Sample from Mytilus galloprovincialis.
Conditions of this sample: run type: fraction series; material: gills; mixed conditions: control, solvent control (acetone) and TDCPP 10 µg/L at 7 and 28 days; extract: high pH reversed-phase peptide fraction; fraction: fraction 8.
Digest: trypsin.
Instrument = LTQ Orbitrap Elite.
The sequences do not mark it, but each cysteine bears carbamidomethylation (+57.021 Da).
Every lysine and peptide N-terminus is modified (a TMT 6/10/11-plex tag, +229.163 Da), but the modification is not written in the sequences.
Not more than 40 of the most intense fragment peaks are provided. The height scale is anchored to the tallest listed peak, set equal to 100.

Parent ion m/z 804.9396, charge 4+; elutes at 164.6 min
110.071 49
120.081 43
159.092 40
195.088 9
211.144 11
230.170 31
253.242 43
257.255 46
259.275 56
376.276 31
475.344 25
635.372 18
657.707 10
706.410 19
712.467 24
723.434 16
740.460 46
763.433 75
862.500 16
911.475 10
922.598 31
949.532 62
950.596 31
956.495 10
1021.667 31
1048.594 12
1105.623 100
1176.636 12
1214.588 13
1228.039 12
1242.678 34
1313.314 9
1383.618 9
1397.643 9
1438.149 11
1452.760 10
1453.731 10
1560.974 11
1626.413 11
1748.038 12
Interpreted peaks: {"y_1": 376.276, "y_2": 475.344, "y_3": 635.372, "y_4": 706.410, "y_5": 763.433, "y_6": 862.500, "y_7": 949.532, "y_8": 1048.594, "y_9": 1105.623, "y_10": 1242.678, "b_5": 740.460, "b_7": 950.596, "b_5-17": 723.434, "a_5": 712.467, "a_7": 922.598, "internal-HG": 195.088, "internal-PL": 211.144, "immonium H": 110.071, "immonium F": 120.081, "immonium W": 159.092, "intact tag": 230.170}
What it could be: {"RPTGVPLVFETFSWQHGVSVGACVK": 0.99}
Chemical formula: C142[13C]8H232N36[15N]2O38S | Calculated monoisotopic mass: 3215.7320 Da | Precursor mass error: -0.8 ppm | Bonds covered: 12 of 24 | From protein: phosphoenolpyruvate carboxykinase (GTP) (MGAL_10B018446, A0A8B6CG53) | Location: 460-484 | Taxon: Mytilus galloprovincialis | Precursor neutral mass: 3215.729 Da | Residues the ladder does not order: R1-V5, P6-L7, V8-Q15